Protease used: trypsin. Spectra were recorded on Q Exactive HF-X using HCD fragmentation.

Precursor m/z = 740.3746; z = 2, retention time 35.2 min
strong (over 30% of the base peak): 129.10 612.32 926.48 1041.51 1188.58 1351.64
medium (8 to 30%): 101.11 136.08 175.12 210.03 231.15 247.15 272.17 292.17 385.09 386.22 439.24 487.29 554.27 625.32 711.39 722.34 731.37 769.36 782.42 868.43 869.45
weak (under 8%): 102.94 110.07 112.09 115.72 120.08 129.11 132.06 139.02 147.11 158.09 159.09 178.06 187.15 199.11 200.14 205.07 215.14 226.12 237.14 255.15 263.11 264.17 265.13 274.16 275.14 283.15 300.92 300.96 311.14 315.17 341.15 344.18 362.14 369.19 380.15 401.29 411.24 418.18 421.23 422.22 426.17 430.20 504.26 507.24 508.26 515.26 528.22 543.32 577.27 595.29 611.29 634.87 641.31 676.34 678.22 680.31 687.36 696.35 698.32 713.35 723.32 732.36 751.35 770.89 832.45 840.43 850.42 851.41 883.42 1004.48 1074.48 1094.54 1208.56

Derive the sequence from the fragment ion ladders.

Taking the precursor at m/z 740.3746 with its charge of 2+, we get a neutral mass of 1478.735 Da.

y series from the C-terminal end, starting value H2O + H+ (19.018):
y1 175.12: +156.10 = R
y2 272.17: +97.05 = P
y3 386.22: +114.05 = N
y4 515.26: +129.04 = E
y5 612.32: +97.06 = P
y6 711.39: +99.07 = V
y7 782.42: +71.03 = A
y8 869.45: +87.03 = S
y9 926.48: +57.03 = G
y10 1041.51: +115.03 = D
y11 1188.58: +147.07 = F
y12 1351.64: +163.06 = Y
The last y ion falls 128.10 short of MH+, which corresponds to K

b series, N-terminal end first, starting from the mass of a proton (1.007):
b2 292.17: +291.16 = maybe K + Y; order not shown
b3 439.24: +147.07 = F
b4 554.27: +115.03 = D
b5 611.29: +57.02 = G
b6 698.32: +87.03 = S
b7 769.36: +71.04 = A
b8 868.43: +99.07 = V
b? 1208.56: +340.13 = unidentified residues
Step from the last b ion to MH+ less water: 253.17 = maybe P + R; order not shown

Peptide: KYFDGSAVPENPR | calculated mass: 1478.715 Da.

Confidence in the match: 0.99
Marked peaks:
a1	101.11
imm(R-17)	112.09
imm(F)	120.08
imm(R)	129.11
imm(Y)	136.08
y1-17	158.09
y1	175.12
y2-17	255.15
internal FD	263.11
a2	264.17
y2	272.17
b2-18	274.16
b2-17	275.14
internal YF-28	283.15
b2	292.17
internal YF	311.14
internal GSAV	315.17
b6-17^2	341.15
y3-17	369.19
y3	386.22
a3	411.24
b3-18	421.23
internal YFD	426.17
b3	439.24
y4	515.26
b4	554.27
y5-17	595.29
b5	611.29
y5	612.32
b6-18	680.31
b6	698.32
y6	711.39
precursor-18^2	731.37
b7-18	751.35
b7	769.36
y7	782.42
a8	840.43
b8-18	850.42
b8-17	851.41
b8	868.43
y8	869.45
y9	926.48
y10	1041.51
y11	1188.58
b11	1208.56
y12	1351.64